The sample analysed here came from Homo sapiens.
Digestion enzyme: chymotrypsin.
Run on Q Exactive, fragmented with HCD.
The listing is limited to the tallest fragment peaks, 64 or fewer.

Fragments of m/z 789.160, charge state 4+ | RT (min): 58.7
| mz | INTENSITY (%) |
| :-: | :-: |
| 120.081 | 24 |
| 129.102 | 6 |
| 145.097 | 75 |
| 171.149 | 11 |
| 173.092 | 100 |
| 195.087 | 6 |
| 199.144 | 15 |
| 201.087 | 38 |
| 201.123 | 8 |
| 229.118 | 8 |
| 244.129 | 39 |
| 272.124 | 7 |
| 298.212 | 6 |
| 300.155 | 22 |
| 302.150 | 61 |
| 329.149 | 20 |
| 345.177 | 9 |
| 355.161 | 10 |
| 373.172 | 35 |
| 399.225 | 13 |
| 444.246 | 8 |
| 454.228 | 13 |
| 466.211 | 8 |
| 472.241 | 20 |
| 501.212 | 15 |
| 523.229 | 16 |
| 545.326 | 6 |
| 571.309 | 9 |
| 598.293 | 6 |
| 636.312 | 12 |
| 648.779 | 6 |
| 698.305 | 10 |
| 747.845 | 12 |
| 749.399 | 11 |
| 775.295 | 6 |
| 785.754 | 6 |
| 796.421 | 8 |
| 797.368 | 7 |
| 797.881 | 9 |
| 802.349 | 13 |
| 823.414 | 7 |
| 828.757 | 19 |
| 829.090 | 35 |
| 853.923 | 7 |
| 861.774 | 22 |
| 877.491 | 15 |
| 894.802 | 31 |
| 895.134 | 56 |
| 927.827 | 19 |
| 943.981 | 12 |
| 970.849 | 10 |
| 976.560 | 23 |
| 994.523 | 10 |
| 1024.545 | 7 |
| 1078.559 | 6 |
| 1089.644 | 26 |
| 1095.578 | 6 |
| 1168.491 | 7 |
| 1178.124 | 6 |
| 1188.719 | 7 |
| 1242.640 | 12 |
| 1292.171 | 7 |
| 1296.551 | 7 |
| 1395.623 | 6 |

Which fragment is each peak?
120.081 -> imm F | 145.097 -> a2 | 171.149 -> internal VV-CO | 173.092 -> b2 | 195.087 -> internal GH | 199.144 -> internal VV | 201.087 -> internal AE | 201.123 -> internal EV-CO | 229.118 -> internal EV | 244.129 -> b3 | 272.124 -> internal AAE | 298.212 -> internal VVV | 300.155 -> internal AEV | 329.149 -> y2 | 345.177 -> a4 | 355.161 -> b4-H2O | 373.172 -> b4 | 399.225 -> internal AEVV | 444.246 -> a5 | 454.228 -> b5-H2O | 466.211 -> y3 | 472.241 -> b5 | 523.229 -> y4 | 545.326 -> y9 2+ | 571.309 -> b6 | 598.293 -> internal PRDQT | 636.312 -> y5 | 749.399 -> y6 | 828.757 -> y21 3+ | 829.090 -> y21 3+ iso1 | 861.774 -> y22 3+ | 877.491 -> y7 | 894.802 -> y23 3+ | 895.134 -> y23 3+ iso1 | 927.827 -> y24 3+ | 943.981 -> y16 2+ | 976.560 -> y8 | 1089.644 -> y9 | 1188.719 -> y10 | 1242.640 -> y21 2+ | 1292.171 -> y22 2+

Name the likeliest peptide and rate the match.
TAAEVVVPRDQTPDENDQVIVKIIGHFY
How sure: 0.99

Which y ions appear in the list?
y2, y3, y4, y5, y6, y7, y8, y9, y10, y16, y21, y22, y23 and y24.

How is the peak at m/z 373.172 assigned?
The ion observed at m/z 373.172 is b4. It represents the first 4 residues (TAAE), charge 1+.